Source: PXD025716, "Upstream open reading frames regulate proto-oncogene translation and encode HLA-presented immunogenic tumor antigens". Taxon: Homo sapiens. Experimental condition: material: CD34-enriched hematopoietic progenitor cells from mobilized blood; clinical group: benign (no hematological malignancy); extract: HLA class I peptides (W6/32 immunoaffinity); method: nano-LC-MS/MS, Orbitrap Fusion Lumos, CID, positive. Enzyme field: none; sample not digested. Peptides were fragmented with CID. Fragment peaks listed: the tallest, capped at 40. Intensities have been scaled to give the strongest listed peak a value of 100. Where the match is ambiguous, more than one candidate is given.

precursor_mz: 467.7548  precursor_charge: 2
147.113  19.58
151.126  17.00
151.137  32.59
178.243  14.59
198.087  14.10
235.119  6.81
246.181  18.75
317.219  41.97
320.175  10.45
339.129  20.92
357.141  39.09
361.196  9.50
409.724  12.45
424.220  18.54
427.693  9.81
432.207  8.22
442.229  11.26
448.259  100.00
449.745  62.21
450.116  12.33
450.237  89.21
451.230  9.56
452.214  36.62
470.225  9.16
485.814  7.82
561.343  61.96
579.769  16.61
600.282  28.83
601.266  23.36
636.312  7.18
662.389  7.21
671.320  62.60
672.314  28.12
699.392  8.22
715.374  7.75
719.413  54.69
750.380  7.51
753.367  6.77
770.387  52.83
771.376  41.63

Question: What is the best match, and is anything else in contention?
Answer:
1) QSGTIMAVK (99%)

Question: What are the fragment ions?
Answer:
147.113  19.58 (y1)
151.126  17.00 (?)
151.137  32.59 (?)
178.243  14.59 (?)
198.087  14.10 (b2-H2O)
235.119  6.81 (?)
246.181  18.75 (y2)
317.219  41.97 (y3)
320.175  10.45 (?)
339.129  20.92 (?)
357.141  39.09 (b4-NH3)
361.196  9.50 (?)
409.724  12.45 (?)
424.220  18.54 (?)
427.693  9.81 (?)
432.207  8.22 (?)
442.229  11.26 (?)
448.259  100.00 (y4)
449.745  62.21 (?)
450.116  12.33 (?)
450.237  89.21 (?)
451.230  9.56 (?)
452.214  36.62 (?)
470.225  9.16 (b5-NH3)
485.814  7.82 (?)
561.343  61.96 (y5)
579.769  16.61 (?)
600.282  28.83 (b6-H2O)
601.266  23.36 (b6-NH3)
636.312  7.18 (?)
662.389  7.21 (y6)
671.320  62.60 (b7-H2O)
672.314  28.12 (?)
699.392  8.22 (?)
715.374  7.75 (?)
719.413  54.69 (y7)
750.380  7.51 (?)
753.367  6.77 (?)
770.387  52.83 (b8-H2O)
771.376  41.63 (b8-NH3)